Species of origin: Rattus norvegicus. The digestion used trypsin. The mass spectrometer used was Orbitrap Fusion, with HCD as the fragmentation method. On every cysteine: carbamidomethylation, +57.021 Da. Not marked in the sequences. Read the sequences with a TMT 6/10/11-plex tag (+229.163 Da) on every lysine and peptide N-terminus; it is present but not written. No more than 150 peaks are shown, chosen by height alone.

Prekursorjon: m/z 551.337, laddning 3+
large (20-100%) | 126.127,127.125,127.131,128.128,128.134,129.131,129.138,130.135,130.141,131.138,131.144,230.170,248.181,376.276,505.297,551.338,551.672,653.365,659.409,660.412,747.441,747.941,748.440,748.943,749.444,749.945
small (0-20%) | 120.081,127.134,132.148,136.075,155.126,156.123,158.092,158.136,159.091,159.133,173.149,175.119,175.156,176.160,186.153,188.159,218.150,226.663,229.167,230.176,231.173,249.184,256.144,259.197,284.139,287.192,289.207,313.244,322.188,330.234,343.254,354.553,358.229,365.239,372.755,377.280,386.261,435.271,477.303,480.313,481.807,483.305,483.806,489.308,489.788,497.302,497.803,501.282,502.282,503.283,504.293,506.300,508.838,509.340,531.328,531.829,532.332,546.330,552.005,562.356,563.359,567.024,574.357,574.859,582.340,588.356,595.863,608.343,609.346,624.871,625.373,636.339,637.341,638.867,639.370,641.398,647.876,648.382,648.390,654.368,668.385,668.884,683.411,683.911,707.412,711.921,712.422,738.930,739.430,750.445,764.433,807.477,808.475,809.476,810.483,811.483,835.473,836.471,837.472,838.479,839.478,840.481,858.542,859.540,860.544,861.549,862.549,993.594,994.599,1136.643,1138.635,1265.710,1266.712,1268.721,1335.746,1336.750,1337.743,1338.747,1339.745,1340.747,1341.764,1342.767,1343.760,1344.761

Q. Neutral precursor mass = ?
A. A neutral mass of 1650.989 Da follows from (m/z − 1.00728) × 3.

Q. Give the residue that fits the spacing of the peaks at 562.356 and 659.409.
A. Taking the difference yields 97.053, in agreement with proline (P), residue mass 97.053.

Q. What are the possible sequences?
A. GAFMKPWK (99%)

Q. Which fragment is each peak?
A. 120.081 is immonium F, 126.127 is tag reporter, 127.125 is tag reporter, 127.131 is tag reporter, 127.134 is tag reporter, 128.128 is tag reporter, 128.134 is tag reporter, 129.131 is tag reporter, 129.138 is tag reporter, 130.135 is tag reporter, 130.141 is tag reporter, 131.138 is tag reporter, 131.144 is tag reporter, 132.148 is tag reporter M+1, 159.091 is immonium W, 230.170 is intact tag, 231.173 is intact tag M+1, 259.197 is a1, 287.192 is b1, 330.234 is a2, 358.229 is b2, 376.276 is y1, 377.280 is y1 M+1, 477.303 is a3, 497.302 is b5²⁺, 497.803 is b5²⁺ M+1, 505.297 is b3, 506.300 is b3 M+1, 508.838 is y4²⁺, 509.340 is y4²⁺ M+1, 551.338 is precursor³⁺, 551.672 is precursor³⁺ M+1, 552.005 is precursor³⁺ M+2, 562.356 is y2, 563.359 is y2 M+1, 574.357 is y5²⁺, 574.859 is y5²⁺ M+1, 608.343 is a4, 609.346 is a4 M+1, 636.339 is b4, 637.341 is b4 M+1, 638.867 is b7²⁺, 641.398 is y3-H2O, 659.409 is y3, 660.412 is y3 M+1, 683.411 is y7²⁺, 683.911 is y7²⁺ M+1, 707.412 is internal-AFMK, 993.594 is b5, 994.599 is b5 M+1

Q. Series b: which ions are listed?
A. b1, b2, b3, b4, b5 and b7.

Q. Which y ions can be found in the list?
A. y1, y2, y3, y4, y5 and y7.

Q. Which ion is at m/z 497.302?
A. The peak at m/z 497.302 is the ion b5²⁺, which here means the first 5 residues (GAFMK), charge 2+.